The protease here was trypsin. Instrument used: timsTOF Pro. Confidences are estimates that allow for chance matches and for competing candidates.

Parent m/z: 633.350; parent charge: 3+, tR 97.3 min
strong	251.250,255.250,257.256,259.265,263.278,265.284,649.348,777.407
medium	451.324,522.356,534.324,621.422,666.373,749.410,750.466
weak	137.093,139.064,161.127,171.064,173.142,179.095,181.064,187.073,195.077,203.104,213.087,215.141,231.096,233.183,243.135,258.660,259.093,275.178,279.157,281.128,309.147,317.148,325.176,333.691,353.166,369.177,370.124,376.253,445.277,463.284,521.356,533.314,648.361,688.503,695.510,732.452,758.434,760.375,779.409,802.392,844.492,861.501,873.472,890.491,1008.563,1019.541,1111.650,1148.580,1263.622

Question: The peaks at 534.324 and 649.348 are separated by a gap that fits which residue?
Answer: The observed gap, 115.024, agrees with the residue mass of aspartate (D), 115.027.

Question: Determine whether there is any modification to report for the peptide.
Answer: Yep: a TMTpro tag on the N-terminus and a TMTpro tag on K12.

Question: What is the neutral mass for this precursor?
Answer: Evaluating 3 × (m/z − 1.00728) gives 1897.028 Da.

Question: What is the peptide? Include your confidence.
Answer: (+304.21)-ASADQIEEEVAK(+304.21)
Match probability: 99%

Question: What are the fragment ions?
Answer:
y(1) +K(+304.21) 451.324
y(2) +A 522.356
y(3) +V 621.422
y(4) +E 750.466
y(6) +EE 1008.563
b(1) +(+304.21)-A 376.253
b(2) +S 463.284
b(3) +A 534.324
b(4) +D 649.348
b(5) +Q 777.407
b(6) +I 890.491
b(7) +E 1019.541
b(8) +E 1148.580
y(4)-H2O 732.452
y(5)-H2O 861.501
b(2)-H2O 445.277
b(5)-NH3 760.375
b(6)-NH3 873.472
a(5) 749.410

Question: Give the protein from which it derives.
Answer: Histidine--tRNA ligase, cytoplasmic (Hars1, A0A8C2LIL4), residues 26 to 37.

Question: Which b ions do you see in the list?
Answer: b1, b2, b3, b4, b5, b6, b7 and b8.

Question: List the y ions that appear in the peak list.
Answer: y1, y2, y3, y4 and y6.

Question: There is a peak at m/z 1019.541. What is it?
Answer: For m/z 1019.541, the assignment is b(7): the first 7 residues (ASADQIE), charge 1+.